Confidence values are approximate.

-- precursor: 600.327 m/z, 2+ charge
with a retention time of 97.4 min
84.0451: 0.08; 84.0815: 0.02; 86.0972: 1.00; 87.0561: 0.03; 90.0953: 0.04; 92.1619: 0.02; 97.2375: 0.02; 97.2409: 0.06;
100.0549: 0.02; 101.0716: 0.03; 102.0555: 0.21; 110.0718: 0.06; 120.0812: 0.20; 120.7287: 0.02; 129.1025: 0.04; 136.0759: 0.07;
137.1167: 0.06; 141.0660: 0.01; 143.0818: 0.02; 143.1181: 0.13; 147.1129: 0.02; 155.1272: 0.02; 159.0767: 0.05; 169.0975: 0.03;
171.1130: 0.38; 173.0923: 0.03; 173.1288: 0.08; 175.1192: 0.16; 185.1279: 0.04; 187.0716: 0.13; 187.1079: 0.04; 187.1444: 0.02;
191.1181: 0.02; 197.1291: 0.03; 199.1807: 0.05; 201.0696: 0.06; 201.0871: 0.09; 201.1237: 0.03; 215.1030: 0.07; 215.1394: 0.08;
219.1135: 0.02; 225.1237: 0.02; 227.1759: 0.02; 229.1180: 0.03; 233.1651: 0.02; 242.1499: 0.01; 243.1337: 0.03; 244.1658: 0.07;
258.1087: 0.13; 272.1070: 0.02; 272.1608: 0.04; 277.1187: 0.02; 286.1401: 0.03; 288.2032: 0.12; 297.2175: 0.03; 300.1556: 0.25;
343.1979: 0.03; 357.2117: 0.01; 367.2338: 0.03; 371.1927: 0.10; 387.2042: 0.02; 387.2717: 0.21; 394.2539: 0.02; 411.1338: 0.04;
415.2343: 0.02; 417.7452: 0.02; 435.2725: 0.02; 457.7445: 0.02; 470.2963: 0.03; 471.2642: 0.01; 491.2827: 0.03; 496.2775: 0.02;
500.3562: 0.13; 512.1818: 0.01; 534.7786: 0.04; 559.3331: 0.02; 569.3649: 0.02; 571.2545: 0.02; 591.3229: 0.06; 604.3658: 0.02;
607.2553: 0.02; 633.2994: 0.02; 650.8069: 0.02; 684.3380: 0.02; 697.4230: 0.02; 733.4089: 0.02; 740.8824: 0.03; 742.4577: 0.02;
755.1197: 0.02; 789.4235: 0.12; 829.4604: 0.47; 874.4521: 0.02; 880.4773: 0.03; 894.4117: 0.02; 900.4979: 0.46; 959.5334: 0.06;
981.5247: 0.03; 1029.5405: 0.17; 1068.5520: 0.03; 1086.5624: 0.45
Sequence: LGEAC[Nethylmaleimide]TIVIR
ID confidence: high
Mods: N-ethylmaleimide on C5
Calculated mass: 1198.6380 Da
Intensity explained: 69%
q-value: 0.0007
Protein: T-complex protein 1 subunit beta (CCT2, Q9W392)
Taxon: Drosophila melanogaster
Fragment assignments: 175.1192: y(1) | 288.2032: y(2) | 387.2717: y(3) | 500.3562: y(4) | 829.4604: y(6) | 415.2343: y(6)++ | 900.4979: y(7) | 1029.5405: y(8) | 1086.5624: y(9) | 171.1130: b(2) | 300.1556: b(3) | 371.1927: b(4) | 1068.5520: y(9)-H2O | 534.7786: y(9)-H2O++ | 143.1181: a(2) | 272.1608: a(3) | 343.1979: a(4) | 591.3229: p-H2O++ | 159.0767: internal-GE-CO | 173.0923: internal-EA-CO | 187.0716: internal-GE | 187.1444: internal-TI-CO | 197.1291: internal-TI-H2O | 201.0871: internal-EA | 215.1394: internal-TI | 258.1087: internal-GEA | 84.0451: imm(E-H2O) | 86.0972: imm(L/I) | 102.0555: imm(E)

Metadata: Source species: Drosophila melanogaster. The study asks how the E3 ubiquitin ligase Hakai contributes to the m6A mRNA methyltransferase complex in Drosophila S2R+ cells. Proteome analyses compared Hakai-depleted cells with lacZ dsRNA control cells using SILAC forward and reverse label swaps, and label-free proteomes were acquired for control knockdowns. The proteins had been digested by trypsin. Instrument: Q Exactive Plus; fragmentation: HCD.